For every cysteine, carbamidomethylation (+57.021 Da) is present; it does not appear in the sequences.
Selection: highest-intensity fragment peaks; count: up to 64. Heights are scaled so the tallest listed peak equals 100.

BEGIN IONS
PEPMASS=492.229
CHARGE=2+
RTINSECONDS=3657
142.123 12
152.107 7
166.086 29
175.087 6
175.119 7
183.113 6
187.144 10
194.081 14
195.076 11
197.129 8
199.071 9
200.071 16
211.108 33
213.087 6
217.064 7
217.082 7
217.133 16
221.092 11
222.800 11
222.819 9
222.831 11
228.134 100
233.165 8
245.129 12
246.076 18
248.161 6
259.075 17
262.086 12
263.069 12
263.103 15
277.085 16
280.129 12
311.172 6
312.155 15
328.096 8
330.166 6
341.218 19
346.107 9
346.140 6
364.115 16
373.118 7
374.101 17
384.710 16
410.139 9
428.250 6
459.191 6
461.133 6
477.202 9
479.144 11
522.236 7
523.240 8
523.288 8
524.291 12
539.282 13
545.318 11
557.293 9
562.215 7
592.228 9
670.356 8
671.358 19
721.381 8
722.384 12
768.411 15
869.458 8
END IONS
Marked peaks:
166.086 y1 +F
280.129 y2 +N
228.134 b2 +VQ
341.218 b3 +L
428.250 b4 +S
557.293 b5 +E
263.103 y2-NH3
410.139 y3-NH3
211.108 b2-NH3
539.282 b5-H2O
312.155 internal-LSE-H2O
330.166 internal-LSE
346.107 internal-SEM[Oxidation]-H2O
364.115 internal-SEM[Oxidation]
477.202 internal-LSEM[Oxidation]
Suggested sequence: VQLSEM[Oxidation]NF
Reliability: 99%
Modified residues: oxidation on M6 | Molecular formula: C42H66N10O15S | Neutral mass: 982.443 Da

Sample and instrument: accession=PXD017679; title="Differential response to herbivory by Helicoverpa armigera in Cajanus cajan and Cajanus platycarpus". Sample source (organism): Cajanus cajan. Proteins were subjected to digestion with trypsin. Note that the instrument was Q Exactive HF.